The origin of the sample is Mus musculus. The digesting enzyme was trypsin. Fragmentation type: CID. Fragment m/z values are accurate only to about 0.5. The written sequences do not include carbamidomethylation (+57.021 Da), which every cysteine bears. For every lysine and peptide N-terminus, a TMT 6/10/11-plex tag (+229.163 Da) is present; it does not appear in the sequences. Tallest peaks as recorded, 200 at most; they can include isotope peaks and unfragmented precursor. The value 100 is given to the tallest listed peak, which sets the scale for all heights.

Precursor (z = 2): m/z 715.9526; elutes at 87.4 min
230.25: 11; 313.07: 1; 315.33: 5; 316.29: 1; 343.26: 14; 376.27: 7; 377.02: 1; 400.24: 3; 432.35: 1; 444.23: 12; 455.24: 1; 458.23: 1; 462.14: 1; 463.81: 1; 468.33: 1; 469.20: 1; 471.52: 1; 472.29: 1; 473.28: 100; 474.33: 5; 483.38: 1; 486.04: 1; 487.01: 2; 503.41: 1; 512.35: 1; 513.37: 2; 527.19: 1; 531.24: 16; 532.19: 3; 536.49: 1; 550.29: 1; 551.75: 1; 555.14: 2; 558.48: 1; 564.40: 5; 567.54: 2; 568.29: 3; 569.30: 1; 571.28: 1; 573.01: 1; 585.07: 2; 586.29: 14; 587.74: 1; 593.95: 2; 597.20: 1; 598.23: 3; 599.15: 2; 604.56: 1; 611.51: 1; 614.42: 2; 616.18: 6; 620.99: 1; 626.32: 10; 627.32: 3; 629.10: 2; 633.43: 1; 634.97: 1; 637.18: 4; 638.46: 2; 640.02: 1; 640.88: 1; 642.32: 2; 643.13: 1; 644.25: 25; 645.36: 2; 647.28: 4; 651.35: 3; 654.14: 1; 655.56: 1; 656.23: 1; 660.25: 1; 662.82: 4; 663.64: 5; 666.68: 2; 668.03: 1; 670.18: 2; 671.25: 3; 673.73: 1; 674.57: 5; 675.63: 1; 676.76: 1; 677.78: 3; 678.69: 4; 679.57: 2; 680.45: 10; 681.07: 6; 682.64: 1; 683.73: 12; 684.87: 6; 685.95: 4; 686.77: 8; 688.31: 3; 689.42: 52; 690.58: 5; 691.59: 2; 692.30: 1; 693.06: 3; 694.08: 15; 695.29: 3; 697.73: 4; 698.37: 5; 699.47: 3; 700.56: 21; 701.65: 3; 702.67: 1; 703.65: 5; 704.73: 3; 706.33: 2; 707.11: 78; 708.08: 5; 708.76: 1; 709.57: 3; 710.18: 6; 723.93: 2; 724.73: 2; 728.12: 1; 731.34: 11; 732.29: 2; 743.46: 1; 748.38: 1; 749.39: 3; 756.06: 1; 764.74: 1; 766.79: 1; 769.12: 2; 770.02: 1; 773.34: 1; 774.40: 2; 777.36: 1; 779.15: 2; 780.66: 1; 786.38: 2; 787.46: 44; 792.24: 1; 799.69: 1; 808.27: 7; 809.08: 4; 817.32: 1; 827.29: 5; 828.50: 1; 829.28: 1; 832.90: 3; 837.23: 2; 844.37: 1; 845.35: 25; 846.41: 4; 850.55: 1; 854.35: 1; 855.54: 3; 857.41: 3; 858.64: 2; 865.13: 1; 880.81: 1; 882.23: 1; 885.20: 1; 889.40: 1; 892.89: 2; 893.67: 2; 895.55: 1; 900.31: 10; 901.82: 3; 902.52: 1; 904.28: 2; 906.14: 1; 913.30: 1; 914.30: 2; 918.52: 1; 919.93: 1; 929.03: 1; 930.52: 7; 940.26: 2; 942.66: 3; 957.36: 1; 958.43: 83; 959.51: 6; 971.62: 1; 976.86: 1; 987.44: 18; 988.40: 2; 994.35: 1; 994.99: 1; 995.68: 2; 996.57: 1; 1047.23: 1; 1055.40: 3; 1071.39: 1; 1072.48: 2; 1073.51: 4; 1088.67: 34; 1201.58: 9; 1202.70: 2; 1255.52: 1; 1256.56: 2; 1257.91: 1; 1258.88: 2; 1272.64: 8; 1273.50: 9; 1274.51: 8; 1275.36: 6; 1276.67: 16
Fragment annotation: y1 +K 376.27, y2 +P 473.28, y3 +L 586.29, y4 +N 700.56, y5 +S 787.46, y6 +I 900.31, y7 +S 987.44, y8 +T 1088.67, b1 +L 343.26, b2 +T 444.23, b3 +S 531.24, b4 +I 644.25, b5 +S 731.34, b6 +N 845.35, b7 +L 958.43, b8 +P 1055.40, y3-H2O 568.29, b3-H2O 513.37, b4-H2O 626.32, precursor-H2O++ 707.11, y2 13C 474.33, b3 13C 532.19, y3-H2O 13C 569.30, b4-H2O 13C 627.32, b4 13C 645.36, y4 13C 701.65, b5 13C 732.29, b6 13C 846.41, b7 13C 959.51, y7 13C 988.40
Possible peptides:
  LTSISNLPK, confident, 99%
PTMs: only the fixed ones | Formula: C59[13C]8H117N13[15N]2O18 | Calculated monoisotopic mass: 1429.8910 Da | Precursor mass error: -0.3 ppm | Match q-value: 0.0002 | Source protein: Acidic leucine-rich nuclear phosphoprotein 32 family member A (Anp32a, O35381) | Taxon: Mus musculus | Observed mass: 1429.891 Da | Residues whose order the peaks leave open: none